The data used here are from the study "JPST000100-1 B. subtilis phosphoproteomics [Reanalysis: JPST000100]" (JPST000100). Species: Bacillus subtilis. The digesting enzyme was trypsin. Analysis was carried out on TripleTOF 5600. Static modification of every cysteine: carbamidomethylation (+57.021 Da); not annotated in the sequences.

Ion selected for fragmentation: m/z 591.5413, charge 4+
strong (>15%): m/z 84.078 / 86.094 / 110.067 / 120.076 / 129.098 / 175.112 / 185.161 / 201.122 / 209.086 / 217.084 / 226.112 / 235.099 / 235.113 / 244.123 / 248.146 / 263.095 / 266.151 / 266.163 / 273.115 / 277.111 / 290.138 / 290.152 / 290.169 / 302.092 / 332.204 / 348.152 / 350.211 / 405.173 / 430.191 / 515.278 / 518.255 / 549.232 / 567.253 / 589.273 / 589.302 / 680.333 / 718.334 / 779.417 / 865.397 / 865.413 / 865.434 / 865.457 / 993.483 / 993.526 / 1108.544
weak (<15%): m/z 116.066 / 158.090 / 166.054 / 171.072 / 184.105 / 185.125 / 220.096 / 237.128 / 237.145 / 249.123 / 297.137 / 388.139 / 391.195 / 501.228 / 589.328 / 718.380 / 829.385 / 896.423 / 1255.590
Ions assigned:
m/z 718.334: y6
m/z 86.094: imm(L/I)
m/z 589.302: y5
m/z 865.413: y7
m/z 430.191: internal KGED
m/z 993.526: b9
m/z 405.173: y3
m/z 348.152: internal FEA
m/z 1108.544: b10
m/z 518.255: y4
m/z 332.204: b3-H2O
m/z 273.115: y2-NH3
m/z 779.417: b7
m/z 993.483: y8
m/z 1255.590: y10
m/z 388.139: y3-NH3
m/z 158.090: y1-NH3
m/z 391.195: internal FDK
m/z 501.228: y4-NH3
Possible peptides:
#1 LVHKGEDLTDFDKFEALDDR: fairly confident
Mass error: -3.4 ppm
Protein match: Serine--tRNA ligase (serS, P37464)
Organism: Bacillus subtilis
Measured neutral mass: 2362.136 Da